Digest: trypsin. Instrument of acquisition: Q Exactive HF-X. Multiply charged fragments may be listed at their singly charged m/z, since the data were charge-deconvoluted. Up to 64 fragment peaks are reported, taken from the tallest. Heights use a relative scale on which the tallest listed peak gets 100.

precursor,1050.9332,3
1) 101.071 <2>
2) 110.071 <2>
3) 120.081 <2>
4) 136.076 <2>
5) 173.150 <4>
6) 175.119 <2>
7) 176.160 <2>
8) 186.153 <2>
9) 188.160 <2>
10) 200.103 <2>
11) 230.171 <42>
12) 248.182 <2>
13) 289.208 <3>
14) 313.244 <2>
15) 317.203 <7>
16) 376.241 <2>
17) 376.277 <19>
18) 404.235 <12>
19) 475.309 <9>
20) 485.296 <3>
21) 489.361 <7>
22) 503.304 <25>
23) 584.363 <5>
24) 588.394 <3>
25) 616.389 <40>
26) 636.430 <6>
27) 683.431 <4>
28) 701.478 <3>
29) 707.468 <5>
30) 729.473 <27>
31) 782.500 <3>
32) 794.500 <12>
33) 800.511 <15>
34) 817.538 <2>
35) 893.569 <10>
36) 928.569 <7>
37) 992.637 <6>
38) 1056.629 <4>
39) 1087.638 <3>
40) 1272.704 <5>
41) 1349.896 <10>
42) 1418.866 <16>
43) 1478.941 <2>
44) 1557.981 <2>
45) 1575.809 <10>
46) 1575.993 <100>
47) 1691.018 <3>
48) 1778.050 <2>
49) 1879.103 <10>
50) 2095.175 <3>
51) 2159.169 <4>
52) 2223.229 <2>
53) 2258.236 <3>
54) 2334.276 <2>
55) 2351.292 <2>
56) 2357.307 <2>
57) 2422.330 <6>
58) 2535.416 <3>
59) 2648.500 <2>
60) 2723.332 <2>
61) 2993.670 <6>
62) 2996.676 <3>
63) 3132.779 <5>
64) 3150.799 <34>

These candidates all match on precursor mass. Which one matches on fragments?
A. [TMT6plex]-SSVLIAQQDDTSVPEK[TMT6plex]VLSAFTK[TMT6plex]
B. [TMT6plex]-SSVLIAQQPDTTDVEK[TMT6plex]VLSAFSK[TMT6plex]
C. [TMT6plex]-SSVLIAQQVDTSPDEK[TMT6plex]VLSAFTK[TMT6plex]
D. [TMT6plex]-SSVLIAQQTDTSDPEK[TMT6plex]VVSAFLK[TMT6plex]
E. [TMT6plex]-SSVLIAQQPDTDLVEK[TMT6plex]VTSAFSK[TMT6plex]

D. Match counts for b and y ions: 15 for A, 15 for B, 15 for C, 32 for D and 15 for E.

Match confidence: 99%
Assignments: immonium Q at 101.071, immonium F at 120.081, int AQ at 200.103, cleaved tag at 230.171, a1 at 289.208, b1 at 317.203, a2 at 376.241, y1 at 376.277, b2 at 404.235, a3 at 475.309, b3-H2O at 485.296, y2 at 489.361, b3 at 503.304, int PEK[TMT6plex] at 584.363, a4 at 588.394, b4 at 616.389, y3 at 636.430, int PEK[TMT6plex]V at 683.431, a5 at 701.478, y4 at 707.468, b5 at 729.473, b6-H2O at 782.500, y5 at 794.500, b6 at 800.511, y6 at 893.569, b7 at 928.569, y7 at 992.637, b8 at 1056.629, b10 at 1272.704, y8 at 1349.896, y9 at 1478.941, y10-H2O at 1557.981, b13 at 1575.809, y10 at 1575.993, y11 at 1691.018, y12 at 1778.050, y13 at 1879.103, y15 at 2095.175, b16 at 2159.169, y16 at 2223.229, b17 at 2258.236, y17-NH3 at 2334.276, y17 at 2351.292, b18 at 2357.307, y18 at 2422.330, y19 at 2535.416, y20 at 2648.500, prec at 3150.799